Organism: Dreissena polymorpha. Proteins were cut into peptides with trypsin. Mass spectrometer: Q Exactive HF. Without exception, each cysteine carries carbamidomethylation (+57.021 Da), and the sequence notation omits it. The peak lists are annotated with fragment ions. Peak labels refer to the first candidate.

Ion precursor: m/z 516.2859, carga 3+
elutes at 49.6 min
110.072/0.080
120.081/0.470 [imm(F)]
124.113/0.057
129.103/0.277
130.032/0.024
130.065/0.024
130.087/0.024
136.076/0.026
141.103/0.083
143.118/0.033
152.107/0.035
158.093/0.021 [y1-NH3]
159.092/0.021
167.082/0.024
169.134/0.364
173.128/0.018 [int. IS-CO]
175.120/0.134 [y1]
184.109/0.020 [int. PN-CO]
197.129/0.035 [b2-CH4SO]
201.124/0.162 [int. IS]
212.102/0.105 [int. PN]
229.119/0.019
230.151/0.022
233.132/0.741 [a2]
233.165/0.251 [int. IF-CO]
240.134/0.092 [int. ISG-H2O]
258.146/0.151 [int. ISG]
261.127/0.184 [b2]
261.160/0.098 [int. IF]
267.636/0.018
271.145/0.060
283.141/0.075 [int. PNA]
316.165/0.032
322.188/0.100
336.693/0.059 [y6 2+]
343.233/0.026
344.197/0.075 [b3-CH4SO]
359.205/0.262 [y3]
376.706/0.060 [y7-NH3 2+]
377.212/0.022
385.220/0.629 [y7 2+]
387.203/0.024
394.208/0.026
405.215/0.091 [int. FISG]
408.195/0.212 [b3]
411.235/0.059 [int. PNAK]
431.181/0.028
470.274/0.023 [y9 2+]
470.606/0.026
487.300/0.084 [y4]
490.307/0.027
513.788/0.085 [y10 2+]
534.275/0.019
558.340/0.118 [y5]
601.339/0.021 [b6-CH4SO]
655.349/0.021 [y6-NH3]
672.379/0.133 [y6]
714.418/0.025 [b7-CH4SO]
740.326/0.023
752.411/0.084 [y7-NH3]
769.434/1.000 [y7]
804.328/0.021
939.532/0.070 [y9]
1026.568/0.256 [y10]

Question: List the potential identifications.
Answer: M[Oxidation]IFISGIPNAKPSR [0.99]

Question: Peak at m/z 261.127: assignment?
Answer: The ion b2 accounts for m/z 261.127: the first 2 residues (MI), charge 1+.

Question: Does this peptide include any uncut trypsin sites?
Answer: No, none.

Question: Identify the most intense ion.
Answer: The ion at m/z 769.434 is y7, corresponding to the last 7 residues (PNAKPSR), charge 1+.